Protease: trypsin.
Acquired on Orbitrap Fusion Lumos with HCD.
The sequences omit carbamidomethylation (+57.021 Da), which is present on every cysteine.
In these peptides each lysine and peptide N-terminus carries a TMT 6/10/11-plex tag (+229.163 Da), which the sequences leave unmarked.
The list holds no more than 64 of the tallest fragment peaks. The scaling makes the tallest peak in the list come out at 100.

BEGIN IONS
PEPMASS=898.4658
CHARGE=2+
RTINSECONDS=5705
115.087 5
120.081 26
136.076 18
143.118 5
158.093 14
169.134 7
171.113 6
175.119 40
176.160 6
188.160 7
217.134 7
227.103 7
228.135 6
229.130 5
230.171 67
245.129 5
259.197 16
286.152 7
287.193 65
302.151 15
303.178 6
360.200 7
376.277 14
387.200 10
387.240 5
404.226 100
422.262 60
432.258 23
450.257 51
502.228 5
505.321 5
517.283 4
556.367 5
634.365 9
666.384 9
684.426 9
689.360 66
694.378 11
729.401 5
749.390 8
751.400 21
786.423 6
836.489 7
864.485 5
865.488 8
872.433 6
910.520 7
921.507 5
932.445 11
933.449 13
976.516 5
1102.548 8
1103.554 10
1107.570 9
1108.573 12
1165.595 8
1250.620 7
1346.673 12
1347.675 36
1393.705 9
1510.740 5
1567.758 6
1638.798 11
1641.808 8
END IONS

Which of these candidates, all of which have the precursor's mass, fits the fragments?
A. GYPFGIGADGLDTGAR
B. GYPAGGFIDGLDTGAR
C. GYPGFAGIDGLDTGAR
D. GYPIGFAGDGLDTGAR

A, peptide GYPFGIGADGLDTGAR. Ion matches (b and y): 14 for A, 8 for B, 9 for C and 10 for D.

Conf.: 99%
Peaks accounted for: 175.119 (y1), 303.178 (y3), 404.226 (y4), 689.360 (y7), 932.445 (y10), 1102.548 (y12), 1346.673 (y14), 287.193 (b1), 450.257 (b2), 694.378 (b4), 751.400 (b5), 864.485 (b6), 921.507 (b7), 1107.570 (b9), 158.093 (y1-NH3), 229.130 (y2-NH3), 286.152 (y3-NH3), 387.200 (y4-NH3), 502.228 (y5-NH3), 259.197 (a1), 422.262 (a2), 666.384 (a4), 836.489 (a6), 143.118 (GI-CO internal), 171.113 (GI internal), 217.134 (PF-CO internal), 228.135 (GIG internal), 245.129 (PF internal), 302.151 (PFG internal), 120.081 (immonium F), 136.076 (immonium Y), 230.171 (cleaved tag), 933.449 (y10 iso1), 1103.554 (y12 iso1), 1108.573 (b9 iso1)